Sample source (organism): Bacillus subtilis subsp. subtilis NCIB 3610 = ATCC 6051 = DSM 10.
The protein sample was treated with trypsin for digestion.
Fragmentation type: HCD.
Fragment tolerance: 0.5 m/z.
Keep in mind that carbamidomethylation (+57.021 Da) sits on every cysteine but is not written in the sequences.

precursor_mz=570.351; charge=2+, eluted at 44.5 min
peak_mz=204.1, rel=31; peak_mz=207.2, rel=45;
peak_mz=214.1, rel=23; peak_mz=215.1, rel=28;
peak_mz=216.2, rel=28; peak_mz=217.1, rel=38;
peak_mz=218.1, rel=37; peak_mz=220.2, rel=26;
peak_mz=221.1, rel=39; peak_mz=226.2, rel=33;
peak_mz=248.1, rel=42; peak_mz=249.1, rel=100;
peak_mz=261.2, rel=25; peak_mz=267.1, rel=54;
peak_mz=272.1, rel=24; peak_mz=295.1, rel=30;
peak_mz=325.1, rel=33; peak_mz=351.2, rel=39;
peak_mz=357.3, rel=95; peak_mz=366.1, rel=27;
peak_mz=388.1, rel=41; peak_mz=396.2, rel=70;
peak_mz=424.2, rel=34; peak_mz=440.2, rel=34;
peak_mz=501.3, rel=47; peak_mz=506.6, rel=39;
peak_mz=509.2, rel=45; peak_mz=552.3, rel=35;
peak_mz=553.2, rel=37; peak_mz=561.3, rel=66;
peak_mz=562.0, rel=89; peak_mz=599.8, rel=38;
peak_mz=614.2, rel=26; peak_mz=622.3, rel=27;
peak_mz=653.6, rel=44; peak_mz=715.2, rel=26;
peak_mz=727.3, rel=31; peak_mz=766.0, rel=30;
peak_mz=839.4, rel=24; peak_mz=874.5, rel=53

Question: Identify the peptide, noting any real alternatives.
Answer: QHFLILGLAK (99%)

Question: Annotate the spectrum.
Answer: 248.1 b2-H2O, 249.1 b2-NH3, 388.1 y4, 501.3 y5, 506.6 y9++, 509.2 b4-NH3, 561.3 precursor-H2O++, 614.2 y6, 622.3 b5-NH3, 727.3 y7, 874.5 y8

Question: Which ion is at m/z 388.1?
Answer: Ion y4 is the peak at m/z 388.1: the last 4 residues (GLAK), charge 1+.

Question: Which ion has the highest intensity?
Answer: mz=249.1; ion=b2-NH3; description=the first 2 residues (QH), charge 1+ after loss of ammonia

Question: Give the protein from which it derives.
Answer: UDP-N-acetylmuramoylalanine--D-glutamate ligase (murD, Q03522), residues 10 to 19.